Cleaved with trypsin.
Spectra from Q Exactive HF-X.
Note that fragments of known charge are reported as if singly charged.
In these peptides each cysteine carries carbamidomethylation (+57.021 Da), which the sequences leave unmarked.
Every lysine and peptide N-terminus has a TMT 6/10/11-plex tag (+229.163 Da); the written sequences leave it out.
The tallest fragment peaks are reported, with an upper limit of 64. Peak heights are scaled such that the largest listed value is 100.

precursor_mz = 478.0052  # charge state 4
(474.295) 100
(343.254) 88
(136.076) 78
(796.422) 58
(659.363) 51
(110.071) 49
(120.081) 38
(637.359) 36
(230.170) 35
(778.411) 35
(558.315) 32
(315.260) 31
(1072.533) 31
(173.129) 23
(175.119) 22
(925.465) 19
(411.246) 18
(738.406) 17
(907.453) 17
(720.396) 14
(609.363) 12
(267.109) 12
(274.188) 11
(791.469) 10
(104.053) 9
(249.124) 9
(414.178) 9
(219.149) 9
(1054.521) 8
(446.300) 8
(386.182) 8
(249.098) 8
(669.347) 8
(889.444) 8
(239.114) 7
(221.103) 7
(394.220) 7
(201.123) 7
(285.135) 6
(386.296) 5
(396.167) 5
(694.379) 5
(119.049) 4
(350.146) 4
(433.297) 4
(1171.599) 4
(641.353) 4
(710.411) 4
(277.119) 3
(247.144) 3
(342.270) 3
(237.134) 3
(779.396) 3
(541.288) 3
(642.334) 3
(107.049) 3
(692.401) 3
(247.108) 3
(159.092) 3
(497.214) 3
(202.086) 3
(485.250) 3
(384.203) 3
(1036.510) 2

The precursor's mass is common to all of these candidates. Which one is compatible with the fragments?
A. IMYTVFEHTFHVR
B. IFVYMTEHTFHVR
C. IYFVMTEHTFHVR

Answer: A, IMYTVFEHTFHVR. b and y ions that find a matching peak: 13 for A, 8 for B and 8 for C.

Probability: 99%
Ion assignments:
b2+ 474.295
b1+ 343.254
imm(Y) 136.076
y6+ 796.422
y5+ 659.363
imm(H) 110.071
imm(F) 120.081
b3+ 637.359
cleaved tag 230.170
y6-H2O+ 778.411
y4+ 558.315
a1+ 315.260
y8+ 1072.533
internal TV-CO 173.129
y1+ 175.119
y7+ 925.465
y3+ 411.246
b4+ 738.406
y7-H2O+ 907.453
b4-H2O+ 720.396
a3+ 609.363
internal EH 267.109
y2+ 274.188
imm(M) 104.053
internal TF 249.124
internal FEH 414.178
internal VF-CO 219.149
y8-H2O+ 1054.521
a2+ 446.300
internal HTF 386.182
internal EH-H2O 249.098
internal HT 239.114
internal HT-H2O 221.103
y3-NH3+ 394.220
internal TV 201.123
internal FH 285.135
internal FEH-H2O 396.167
y9+ 1171.599
y5-H2O+ 641.353
a4+ 710.411
internal FE 277.119
internal VF 247.144
internal HV 237.134
y6-NH3+ 779.396
y4-NH3+ 541.288
y5-NH3+ 642.334
internal TFHV 485.250
internal FHV 384.203